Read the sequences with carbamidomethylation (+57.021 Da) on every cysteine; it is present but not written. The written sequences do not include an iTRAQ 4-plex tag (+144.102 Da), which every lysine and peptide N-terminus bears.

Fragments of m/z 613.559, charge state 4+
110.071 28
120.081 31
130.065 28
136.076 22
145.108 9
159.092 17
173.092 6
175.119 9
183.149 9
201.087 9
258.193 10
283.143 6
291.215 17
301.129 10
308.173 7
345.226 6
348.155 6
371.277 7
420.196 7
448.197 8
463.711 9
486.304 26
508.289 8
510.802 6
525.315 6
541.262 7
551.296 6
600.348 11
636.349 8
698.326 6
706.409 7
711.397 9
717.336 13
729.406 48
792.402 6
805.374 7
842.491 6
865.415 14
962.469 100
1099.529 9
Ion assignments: y1 +R 175.12, y4 +YNV 551.30, y7 +GQE 865.42, y8 +P 962.47, y9 +H 1099.53, y13^2 805.37, b1 +L 258.19, b2 +I 371.28, b3 +D 486.30, b5 +WG 729.41, b6 +L 842.49, y9-18^2 541.26, b5-18 711.40, int(AE-28) 173.09, int(AE) 201.09, int(YH) 301.13, int(AEF) 348.16, int(HPGQ) 420.20, int(FYH) 448.20, imm(H) 110.07, imm(F) 120.08, imm(Y) 136.08, imm(W) 159.09, whole tag 145.11
Hits:
1. LIDWGLAEFYHPGQEYNVR, probability 99%
PTMs: only the fixed ones; Theoretical neutral mass: 2450.2141 Da; Bonds covered: 10 of 18; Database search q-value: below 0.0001; Source protein: Casein kinase II subunit alpha (Csnk2a1, Q60737); Taxon: Mus musculus; Order taken from the database: W4-G5, A7-Y10, G13-E15, Y16-V18

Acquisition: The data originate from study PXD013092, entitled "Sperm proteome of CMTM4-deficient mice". This sample is of Mus musculus origin. Experimental condition: material: sperm; itraq mix: Cmtm4 knockout and wild type. The proteins had been digested by trypsin. Measured on Q Exactive.